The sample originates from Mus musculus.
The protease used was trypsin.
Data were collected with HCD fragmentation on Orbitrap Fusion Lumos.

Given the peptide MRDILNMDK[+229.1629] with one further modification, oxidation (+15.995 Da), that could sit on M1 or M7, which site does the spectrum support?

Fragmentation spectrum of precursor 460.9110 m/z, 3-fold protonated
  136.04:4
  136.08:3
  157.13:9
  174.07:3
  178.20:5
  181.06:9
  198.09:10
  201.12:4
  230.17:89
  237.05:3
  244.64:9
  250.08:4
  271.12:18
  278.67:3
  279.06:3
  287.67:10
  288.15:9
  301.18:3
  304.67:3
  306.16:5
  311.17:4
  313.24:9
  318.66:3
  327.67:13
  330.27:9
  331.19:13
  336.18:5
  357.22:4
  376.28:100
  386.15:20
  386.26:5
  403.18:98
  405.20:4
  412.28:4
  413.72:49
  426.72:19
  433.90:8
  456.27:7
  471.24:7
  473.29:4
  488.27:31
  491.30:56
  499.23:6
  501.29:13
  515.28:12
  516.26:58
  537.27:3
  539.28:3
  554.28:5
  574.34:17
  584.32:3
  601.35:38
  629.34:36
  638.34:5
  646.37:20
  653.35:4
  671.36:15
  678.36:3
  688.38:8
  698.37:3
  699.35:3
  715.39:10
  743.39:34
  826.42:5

Placement on M7 fits b3 at 403.18, b4 at 516.26 and b5 at 629.34; placement on M1 does not. Position of the modification: M7. Written out: MRDILNM[+15.9949]DK[+229.1629].

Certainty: near certain
Peak labels: 230.17 is whole tag, 271.12 is b2-NH3, 288.15 is b2, 376.28 is y1, 386.15 is b3-NH3, 403.18 is b3, 473.29 is y2-H2O, 488.27 is a4, 491.30 is y2, 499.23 is b4-NH3, 516.26 is b4, 574.34 is y3-CH4SO, 601.35 is a5, 629.34 is b5, 638.34 is y3, 688.38 is y4-CH4SO, 715.39 is a6, 743.39 is b6, 826.42 is b7-CH4SO